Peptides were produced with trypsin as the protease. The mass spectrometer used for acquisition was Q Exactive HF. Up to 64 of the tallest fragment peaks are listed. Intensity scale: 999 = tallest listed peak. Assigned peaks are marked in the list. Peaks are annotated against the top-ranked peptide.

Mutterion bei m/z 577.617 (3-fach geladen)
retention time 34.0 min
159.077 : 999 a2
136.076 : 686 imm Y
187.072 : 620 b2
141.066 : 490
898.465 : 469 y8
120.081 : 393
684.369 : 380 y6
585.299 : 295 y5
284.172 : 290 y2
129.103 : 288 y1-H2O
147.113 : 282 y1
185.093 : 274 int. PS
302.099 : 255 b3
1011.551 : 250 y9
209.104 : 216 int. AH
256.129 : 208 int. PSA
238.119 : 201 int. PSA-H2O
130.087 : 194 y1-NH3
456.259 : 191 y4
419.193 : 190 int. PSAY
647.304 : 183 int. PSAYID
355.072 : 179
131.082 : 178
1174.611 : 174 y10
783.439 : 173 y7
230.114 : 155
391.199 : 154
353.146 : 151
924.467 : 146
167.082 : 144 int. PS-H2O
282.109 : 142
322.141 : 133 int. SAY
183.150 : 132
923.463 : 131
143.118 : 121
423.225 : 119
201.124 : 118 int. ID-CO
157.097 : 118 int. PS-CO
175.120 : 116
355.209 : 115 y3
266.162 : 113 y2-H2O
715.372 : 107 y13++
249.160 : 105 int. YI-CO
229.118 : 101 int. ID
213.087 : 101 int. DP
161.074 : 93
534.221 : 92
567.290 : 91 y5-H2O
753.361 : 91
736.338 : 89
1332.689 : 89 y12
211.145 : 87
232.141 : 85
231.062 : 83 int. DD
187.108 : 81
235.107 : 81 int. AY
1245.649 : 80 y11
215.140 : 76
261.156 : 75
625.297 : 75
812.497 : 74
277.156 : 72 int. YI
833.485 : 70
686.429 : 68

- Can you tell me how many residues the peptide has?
  Its length is 16 residues.

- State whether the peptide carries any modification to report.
  None to report.

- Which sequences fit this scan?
  ADDPSAYIDVVETAHK (99%)